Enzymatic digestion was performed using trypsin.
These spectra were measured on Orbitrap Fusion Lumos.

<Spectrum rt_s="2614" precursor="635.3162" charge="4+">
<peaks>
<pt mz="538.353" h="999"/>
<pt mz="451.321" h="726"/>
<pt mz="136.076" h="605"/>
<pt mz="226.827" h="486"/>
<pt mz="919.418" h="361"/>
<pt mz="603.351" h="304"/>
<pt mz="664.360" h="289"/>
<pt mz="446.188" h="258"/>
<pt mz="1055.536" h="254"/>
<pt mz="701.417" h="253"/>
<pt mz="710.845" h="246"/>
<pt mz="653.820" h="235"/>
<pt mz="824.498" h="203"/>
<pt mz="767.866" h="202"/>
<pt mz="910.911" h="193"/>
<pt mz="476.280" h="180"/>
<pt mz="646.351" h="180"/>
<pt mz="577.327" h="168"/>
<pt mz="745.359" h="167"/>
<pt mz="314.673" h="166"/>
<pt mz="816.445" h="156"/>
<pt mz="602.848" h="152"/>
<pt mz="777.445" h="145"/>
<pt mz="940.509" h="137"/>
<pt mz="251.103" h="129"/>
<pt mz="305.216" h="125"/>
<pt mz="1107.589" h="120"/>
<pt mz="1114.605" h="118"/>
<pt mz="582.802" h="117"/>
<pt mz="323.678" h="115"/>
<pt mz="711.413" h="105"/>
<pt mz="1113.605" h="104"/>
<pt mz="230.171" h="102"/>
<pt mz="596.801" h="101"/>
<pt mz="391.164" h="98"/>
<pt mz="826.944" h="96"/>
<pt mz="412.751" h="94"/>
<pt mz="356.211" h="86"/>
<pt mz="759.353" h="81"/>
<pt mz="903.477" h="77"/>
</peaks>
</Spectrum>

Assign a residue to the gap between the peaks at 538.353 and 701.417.
That is a gap of 163.064, so it matches tyrosine (Y) (residue mass 163.063).

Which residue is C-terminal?
K = lysine.

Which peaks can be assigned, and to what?
538.35 = y2, 451.32 = y1, 136.08 = imm(Y), 919.42 = b14^2, 664.36 = b4, 1055.54 = b7, 701.42 = y3, 710.85 = b10^2, 653.82 = b9^2, 767.87 = b11^2, 910.91 = b14-NH3^2, 476.28 = b2, 646.35 = b4-H2O, 577.33 = b3, 816.45 = y4, 777.45 = b5, 940.51 = b6, 251.10 = int. YS, 305.22 = tag ion, 596.80 = b8^2, 759.35 = b11-NH3^2, 903.48 = y5

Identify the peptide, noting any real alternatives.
{"[TMTpro]-GNTSLYDHNNNTSDYSK[TMTpro]": 0.99}

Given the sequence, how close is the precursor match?
The theoretical value, m/z 635.3143, yields a relative error of +3.0 ppm.

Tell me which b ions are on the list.
b2, b3, b4, b5, b6, b7, b8, b9, b10, b11 and b14.

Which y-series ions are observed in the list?
y1, y2, y3, y4 and y5.

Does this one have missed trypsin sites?
Missed cleavages: none.